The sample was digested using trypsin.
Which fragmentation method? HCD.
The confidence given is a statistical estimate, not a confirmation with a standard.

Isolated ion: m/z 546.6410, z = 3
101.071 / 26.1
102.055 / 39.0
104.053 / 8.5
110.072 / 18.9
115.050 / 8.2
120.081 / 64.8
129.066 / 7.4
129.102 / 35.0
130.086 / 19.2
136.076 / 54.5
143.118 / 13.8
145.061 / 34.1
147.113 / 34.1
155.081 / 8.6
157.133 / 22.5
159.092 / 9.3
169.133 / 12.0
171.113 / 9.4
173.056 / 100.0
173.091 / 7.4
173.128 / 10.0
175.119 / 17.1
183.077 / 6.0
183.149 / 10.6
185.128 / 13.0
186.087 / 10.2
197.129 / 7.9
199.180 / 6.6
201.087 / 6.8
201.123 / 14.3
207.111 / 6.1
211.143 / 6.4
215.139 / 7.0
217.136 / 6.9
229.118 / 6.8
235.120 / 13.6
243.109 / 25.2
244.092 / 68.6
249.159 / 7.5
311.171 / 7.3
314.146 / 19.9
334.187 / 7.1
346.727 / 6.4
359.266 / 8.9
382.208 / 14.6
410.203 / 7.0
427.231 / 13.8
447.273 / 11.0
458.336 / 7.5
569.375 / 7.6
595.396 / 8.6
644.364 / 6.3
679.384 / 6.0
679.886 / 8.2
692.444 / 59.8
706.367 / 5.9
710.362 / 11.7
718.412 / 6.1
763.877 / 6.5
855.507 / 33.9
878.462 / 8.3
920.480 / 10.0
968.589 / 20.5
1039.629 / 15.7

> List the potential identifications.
{"(+43.01)-EALGGQALYPHVLVK": 0.99}

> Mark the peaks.
147.113 [y1]; 359.266 [y3]; 458.336 [y4]; 595.396 [y5]; 692.444 [y6]; 346.727 [y6^2+]; 855.507 [y7]; 968.589 [y8]; 1039.629 [y9]; 173.056 [b1]; 244.092 [b2]; 129.102 [y1-H2O]; 130.086 [y1-NH3]; 145.061 [a1]; 115.050 [int. GG]; 143.118 [int. LG-CO]; 157.133 [int. AL-CO]; 171.113 [int. LG]; 185.128 [int. AL]; 186.087 [int. GQ]; 235.120 [int. PH]; 243.109 [int. GGQ]; 314.146 [int. GGQA]; 334.187 [int. PHV]; 447.273 [int. PHVL]; 101.071 [Imm-Q]; 102.055 [Imm-E]; 110.072 [Imm-H]; 136.076 [Imm-Y]